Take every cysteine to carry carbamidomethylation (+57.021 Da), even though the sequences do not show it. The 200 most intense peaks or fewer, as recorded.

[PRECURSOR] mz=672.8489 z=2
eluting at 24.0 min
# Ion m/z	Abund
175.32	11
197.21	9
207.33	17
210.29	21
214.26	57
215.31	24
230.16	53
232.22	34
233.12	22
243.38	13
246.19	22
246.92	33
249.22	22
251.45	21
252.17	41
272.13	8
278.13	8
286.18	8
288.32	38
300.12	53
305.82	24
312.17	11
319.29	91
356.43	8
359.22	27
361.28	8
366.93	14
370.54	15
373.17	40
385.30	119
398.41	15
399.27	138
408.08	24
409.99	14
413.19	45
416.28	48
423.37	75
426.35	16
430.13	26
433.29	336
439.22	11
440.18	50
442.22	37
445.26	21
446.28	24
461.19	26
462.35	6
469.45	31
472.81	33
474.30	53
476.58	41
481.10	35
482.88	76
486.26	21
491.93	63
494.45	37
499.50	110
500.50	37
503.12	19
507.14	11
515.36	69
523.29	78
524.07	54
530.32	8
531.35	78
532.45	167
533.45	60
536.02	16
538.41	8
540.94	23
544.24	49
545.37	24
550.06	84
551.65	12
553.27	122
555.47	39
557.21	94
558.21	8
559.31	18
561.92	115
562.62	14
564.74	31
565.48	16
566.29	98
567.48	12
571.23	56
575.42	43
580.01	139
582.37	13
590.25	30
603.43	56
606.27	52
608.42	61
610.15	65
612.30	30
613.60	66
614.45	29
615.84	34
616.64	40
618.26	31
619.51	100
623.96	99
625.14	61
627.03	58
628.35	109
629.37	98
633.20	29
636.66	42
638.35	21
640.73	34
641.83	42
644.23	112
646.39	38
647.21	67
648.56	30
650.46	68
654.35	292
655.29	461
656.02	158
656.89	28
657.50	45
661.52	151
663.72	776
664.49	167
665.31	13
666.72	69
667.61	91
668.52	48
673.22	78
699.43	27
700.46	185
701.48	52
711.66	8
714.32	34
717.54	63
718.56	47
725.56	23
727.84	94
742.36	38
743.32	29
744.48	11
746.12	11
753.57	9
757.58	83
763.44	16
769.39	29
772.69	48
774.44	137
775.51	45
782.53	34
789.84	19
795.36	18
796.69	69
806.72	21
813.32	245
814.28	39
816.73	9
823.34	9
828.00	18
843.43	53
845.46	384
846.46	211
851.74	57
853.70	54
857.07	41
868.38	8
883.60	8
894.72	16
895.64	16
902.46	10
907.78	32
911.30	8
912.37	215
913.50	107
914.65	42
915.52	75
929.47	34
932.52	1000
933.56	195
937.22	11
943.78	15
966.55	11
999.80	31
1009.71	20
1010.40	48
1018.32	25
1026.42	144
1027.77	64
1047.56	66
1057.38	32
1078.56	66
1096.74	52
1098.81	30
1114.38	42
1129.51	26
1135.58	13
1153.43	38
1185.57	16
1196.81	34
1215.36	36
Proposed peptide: DALISAGNAVNSGR
Assignment confidence: 99%
Molecular formula: C54H93N19O21; Intensity explained: 41%; Backbone bonds with an ion: 11 of 13; Neutral mass: 1343.683 Da; Order not fixed by the main ion series: D1-A2, G13-R14
Annotated peaks:
232.22  y2
319.29  y3
433.29  y4
532.45  y5
603.43  y6
774.44  y8
845.46  y9
932.52  y10
580.01  y12^2
300.12  b3
413.19  b4
628.35  b7
742.36  b8
813.32  b9
912.37  b10
1026.42  b11
699.43  y7-H2O
700.46  y7-NH3
553.27  b6-H2O
385.30  a4
663.72  prec-H2O^2
533.45  y5 isotope
701.48  y7-NH3 isotope
775.51  y8 isotope
814.28  b9 isotope
846.46  y9 isotope
913.50  b10 isotope
933.56  y10 isotope

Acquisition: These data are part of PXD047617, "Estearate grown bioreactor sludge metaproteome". Metaproteomics combined with 16S rRNA gene sequencing was used to identify microorganisms and pathways involved in anaerobic conversion of long-chain fatty acids by bioreactor sludge. Communities incubated with stearate (saturated C18:0) and oleate (unsaturated C18:1) were compared; this dataset holds gel fractions of the stearate-grown sludge. Sample conditions: organism: bioreactor sludge metagenome; material: anaerobic bioreactor sludge; extract: SDS-PAGE gel fraction, trypsin digest; method: nanoLC-MS/MS, LTQ-Orbitrap. The proteins had been digested by trypsin. Precursor fragmentation: CID. Low-resolution MS/MS; allow 0.5 m/z on fragment masses.